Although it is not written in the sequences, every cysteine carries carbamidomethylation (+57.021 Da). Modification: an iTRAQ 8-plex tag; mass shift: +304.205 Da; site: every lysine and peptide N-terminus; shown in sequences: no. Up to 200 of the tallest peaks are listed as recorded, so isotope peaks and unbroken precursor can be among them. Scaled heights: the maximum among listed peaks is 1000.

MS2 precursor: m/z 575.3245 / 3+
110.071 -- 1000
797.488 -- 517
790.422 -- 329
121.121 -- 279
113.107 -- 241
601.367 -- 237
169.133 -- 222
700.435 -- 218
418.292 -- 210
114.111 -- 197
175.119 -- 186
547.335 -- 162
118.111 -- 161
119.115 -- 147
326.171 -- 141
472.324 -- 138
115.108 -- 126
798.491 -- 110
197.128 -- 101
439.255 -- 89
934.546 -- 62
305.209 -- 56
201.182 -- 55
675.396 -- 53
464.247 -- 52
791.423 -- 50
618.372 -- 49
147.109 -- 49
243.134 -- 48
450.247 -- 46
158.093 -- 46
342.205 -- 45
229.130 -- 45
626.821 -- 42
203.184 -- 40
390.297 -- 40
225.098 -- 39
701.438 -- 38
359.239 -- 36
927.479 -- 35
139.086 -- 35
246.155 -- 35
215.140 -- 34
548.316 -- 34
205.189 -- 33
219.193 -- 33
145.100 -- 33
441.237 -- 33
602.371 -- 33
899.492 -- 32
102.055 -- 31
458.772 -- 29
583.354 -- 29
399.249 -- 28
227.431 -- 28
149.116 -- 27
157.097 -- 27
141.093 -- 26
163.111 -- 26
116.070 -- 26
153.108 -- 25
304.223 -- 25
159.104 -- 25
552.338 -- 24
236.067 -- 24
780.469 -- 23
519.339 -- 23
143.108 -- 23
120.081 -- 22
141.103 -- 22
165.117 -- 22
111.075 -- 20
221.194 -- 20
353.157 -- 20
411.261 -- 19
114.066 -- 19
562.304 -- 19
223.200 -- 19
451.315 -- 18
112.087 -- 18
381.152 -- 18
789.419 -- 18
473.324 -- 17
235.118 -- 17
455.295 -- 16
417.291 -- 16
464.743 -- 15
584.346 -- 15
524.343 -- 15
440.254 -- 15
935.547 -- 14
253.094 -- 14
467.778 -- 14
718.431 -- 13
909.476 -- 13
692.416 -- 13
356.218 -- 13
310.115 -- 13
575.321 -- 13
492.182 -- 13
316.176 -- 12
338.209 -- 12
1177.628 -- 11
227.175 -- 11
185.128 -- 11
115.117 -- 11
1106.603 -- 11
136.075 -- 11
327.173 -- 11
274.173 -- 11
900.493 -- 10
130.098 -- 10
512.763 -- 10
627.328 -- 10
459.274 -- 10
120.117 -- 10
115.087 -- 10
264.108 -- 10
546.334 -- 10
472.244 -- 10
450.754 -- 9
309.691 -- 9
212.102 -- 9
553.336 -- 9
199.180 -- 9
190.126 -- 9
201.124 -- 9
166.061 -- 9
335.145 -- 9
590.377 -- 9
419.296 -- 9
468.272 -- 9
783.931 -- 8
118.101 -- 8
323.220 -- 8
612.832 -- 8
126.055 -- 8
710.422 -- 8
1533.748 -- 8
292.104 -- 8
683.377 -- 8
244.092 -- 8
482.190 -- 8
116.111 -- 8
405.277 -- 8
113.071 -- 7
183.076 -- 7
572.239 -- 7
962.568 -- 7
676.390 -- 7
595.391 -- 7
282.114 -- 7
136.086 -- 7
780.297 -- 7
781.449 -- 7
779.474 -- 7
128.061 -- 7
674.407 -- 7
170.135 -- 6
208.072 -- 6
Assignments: 175.119 = y1 | 246.155 = y2 | 359.239 = y3 | 472.324 = y4 | 601.367 = y5 | 700.435 = y6 | 797.488 = y7 | 399.249 = y7(2+) | 934.546 = y8 | 467.778 = y8(2+) | 1106.603 = y10 | 1177.628 = y11 | 418.292 = b1 | 547.335 = b2 | 618.372 = b3 | 675.396 = b4 | 790.422 = b5 | 927.479 = b6 | 464.247 = b6(2+) | 512.763 = b7(2+) | 562.304 = b8(2+) | 626.821 = b9(2+) | 683.377 = b10(2+) | 158.093 = y1-NH3 | 229.130 = y2-NH3 | 455.295 = y4-NH3 | 583.354 = y5-H2O | 584.346 = y5-NH3 | 342.205 = y6-NH3(2+) | 779.474 = y7-H2O | 780.469 = y7-NH3 | 458.772 = y8-H2O(2+) | 909.476 = b6-H2O | 390.297 = a1 | 519.339 = a2 | 590.377 = a3 | 899.492 = a6 | 575.321 = precursor(3+) | 169.133 = int. PV-CO | 185.128 = int. LA | 197.128 = int. PV | 199.180 = int. LL-CO | 215.140 = int. EL-CO | 225.098 = int. DH-CO | 227.175 = int. LL | 235.118 = int. HP | 243.134 = int. EL | 244.092 = int. AGD | 253.094 = int. DH | 310.115 = int. GDH | 326.171 = int. PVE | 338.209 = int. ELL-H2O | 356.218 = int. ELL | 381.152 = int. AGDH | 439.255 = int. PVEL | 552.338 = int. PVELL | 102.055 = E immonium | 110.071 = H immonium | 112.087 = R-NH3 immonium | 113.107 = reporter | 114.111 = reporter | 115.108 = reporter | 115.117 = reporter | 116.111 = reporter | 118.101 = reporter | 118.111 = reporter | 119.115 = reporter | 120.117 = reporter | 121.121 = reporter | 111.075 = H immonium M+1 | 170.135 = int. PV-CO M+1 | 327.173 = int. PVE M+1 | 419.296 = b1 M+1 | 459.274 = y8-H2O(2+) M+1 | 473.324 = y4 M+1 | 553.336 = int. PVELL M+1 | 602.371 = y5 M+1 | 627.328 = b9(2+) M+1 | 701.438 = y6 M+1 | 791.423 = b5 M+1 | 798.491 = y7 M+1 | 900.493 = a6 M+1 | 935.547 = y8 M+1
Candidates:
#1 LEAGDHPVELLAR	0.99
PTMs: only the fixed ones; Chemical formula: C69[13C]7H126N21[15N]O23; Error: -3.2 ppm; Intensity explained: 82%; Bonds covered: 12 of 12; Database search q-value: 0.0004; Protein match: SPARC (SPARC, A9LLG1); Species: Capra hircus; Order not fixed by the main ion series: none

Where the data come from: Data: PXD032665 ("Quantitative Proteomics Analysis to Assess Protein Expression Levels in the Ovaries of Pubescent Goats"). Species sampled: Capra hircus. The sample: strain: Anhui white goat; material: ovary; itraq mix: prepubertal and pubertal ovaries. Protein digestion was performed with trypsin. For these measurements the instrument was Q Exactive HF.